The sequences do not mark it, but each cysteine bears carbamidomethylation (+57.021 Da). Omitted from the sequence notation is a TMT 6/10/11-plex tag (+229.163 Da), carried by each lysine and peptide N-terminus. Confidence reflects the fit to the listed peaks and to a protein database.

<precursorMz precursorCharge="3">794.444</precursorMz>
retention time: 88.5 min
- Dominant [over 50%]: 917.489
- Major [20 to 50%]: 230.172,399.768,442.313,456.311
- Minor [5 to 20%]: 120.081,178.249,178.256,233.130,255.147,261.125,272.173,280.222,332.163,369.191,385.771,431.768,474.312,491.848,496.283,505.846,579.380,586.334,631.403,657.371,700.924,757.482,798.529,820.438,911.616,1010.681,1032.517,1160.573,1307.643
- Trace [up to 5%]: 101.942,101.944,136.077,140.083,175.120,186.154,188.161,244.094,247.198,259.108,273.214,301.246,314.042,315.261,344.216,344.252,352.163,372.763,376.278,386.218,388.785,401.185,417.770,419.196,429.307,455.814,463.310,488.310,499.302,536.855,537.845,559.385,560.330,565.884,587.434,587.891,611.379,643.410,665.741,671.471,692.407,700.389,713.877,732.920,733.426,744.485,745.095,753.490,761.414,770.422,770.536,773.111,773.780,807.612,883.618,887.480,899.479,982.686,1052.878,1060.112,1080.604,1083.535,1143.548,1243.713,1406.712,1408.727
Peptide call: KM[Oxidation]QIVFQDPYASLNPR
Certainty: 0.99
Mods: oxidation on M2
Formula: C102[13C]8H175N25[15N]2O29S
Intensity explained: 45%
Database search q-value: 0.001
From protein: Oligopeptide/dipeptide ABC transporter, ATPase subunit (Dhaf_3017, B8FZX9)
Location: 92-107
Measured neutral mass: 2380.310 Da
Order taken from the database: M2-Q3
Ion assignments:
imm F 120.081
imm Y 136.077
y1 175.120
intact tag 230.172
y2-NH3 255.147
y2 272.173
PYA internal 332.163
y3-NH3 369.191
y3 386.218
PYAS internal 419.196
b3++ 431.768
b4++ 488.310
y4 499.302
b5++ 537.845
y5 586.334
b1 587.434
b6++ 611.379
y6 657.371
b8++ 732.920
b8++ 13C 733.426
prec-CH4SO+++ 773.111
b3-CH4SO 798.529
y7 820.438
y8-H2O 899.479
b4-CH4SO 911.616
y8 917.489
b5-CH4SO 1010.681
y9 1032.517
y10-NH3 1143.548
y10 1160.573
y11 1307.643
y12 1406.712

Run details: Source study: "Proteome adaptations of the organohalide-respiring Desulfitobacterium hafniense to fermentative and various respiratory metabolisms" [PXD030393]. The sample under study is from Desulfitobacterium hafniense DCB-2. Experimental condition: strain: DCB-2; material: cells; extract: OFF-Gel peptide fraction; fraction: 11. Protease used: trypsin. MS instrument: Orbitrap Fusion Lumos | fragmentation: HCD.